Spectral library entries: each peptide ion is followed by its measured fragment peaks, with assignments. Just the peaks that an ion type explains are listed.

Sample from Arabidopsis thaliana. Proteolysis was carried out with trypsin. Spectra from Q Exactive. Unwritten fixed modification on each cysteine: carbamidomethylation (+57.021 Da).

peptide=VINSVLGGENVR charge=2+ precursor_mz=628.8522
87.056 3 immonium N
102.055 5 immonium E
112.087 3 immonium R-NH3
158.092 5 y1-NH3
174.088 3 int(NS-CO)
175.119 39 y1
184.072 6 int(NS-H2O)
185.165 70 a2
187.109 1 int(SV)
202.082 15 int(NS)
213.160 32 b2
214.120 3 int(NV)
228.133 10 int(IN)
283.141 13 int(NSV-H2O)
301.151 13 int(NSV)
327.202 12 b3
388.229 14 y3
396.225 19 b4-H2O
414.234 9 b4
574.296 10 y5
631.316 72 y6
727.379 1 y7-NH3
744.398 100 y7
843.467 17 y8
930.496 19 y9
1044.539 39 y10
How sure: near certain

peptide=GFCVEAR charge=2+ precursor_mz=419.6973
72.082 39 immonium V
84.045 20 immonium E-H2O
112.087 4 immonium R-NH3
120.081 100 immonium F
133.043 38 immonium C(cam)
158.093 6 y1-NH3
175.119 26 y1
177.102 85 a2
205.097 6 b2
232.111 17 int(CV-CO)
246.156 33 y2
260.105 7 int(CV)
357.187 4 y3-H2O
375.198 24 y3
389.148 5 int(CVE)
474.266 28 y4
634.295 37 y5
How sure: near certain